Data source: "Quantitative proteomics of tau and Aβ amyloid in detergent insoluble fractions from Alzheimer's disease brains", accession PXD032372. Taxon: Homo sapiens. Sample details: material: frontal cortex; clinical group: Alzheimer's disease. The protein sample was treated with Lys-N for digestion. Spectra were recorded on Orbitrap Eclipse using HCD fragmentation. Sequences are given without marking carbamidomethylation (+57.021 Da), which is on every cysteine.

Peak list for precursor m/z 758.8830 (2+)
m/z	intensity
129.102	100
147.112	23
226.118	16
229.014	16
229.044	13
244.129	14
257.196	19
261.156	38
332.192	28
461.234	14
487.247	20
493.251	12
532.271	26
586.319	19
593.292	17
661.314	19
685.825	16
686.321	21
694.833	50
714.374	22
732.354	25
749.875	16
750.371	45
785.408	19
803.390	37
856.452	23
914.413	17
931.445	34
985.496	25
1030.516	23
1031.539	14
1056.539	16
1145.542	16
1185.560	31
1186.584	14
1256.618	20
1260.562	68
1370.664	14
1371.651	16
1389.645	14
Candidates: {"KKDDVQAAEAEANK": 0.99}
PTMs: none | Calculated monoisotopic mass: 1515.7529 Da | Intensity explained: 91% | Bonds covered: 13 of 13 | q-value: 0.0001 | From protein: Neuromodulin (GAP43, P17677) | Protein's organism: Homo sapiens | Measured neutral mass: 1515.751 Da
What each peak is:
129.102 y1-H2O+
1260.562 y12+
694.833 y13++
750.371 p-NH3++
261.156 y2+
803.390 y8+
931.445 y9+
1185.560 b11+
332.192 y3+
532.271 y5+
985.496 b9+
732.354 y7+
1030.516 y10+
147.112 y1+
856.452 b8+
714.374 b6+
686.321 y13-NH3++
487.247 b4+
1256.618 b12+
785.408 b7+
661.314 y6+
586.319 b5+
257.196 b2+
914.413 y9-NH3+
593.292 b11++
1056.539 b10+
685.825 b13++
1145.542 y11+
1371.651 y13-NH3+
749.875 p-H2O++
1370.664 b13+
461.234 y4+
244.129 y2-NH3+
493.251 b9++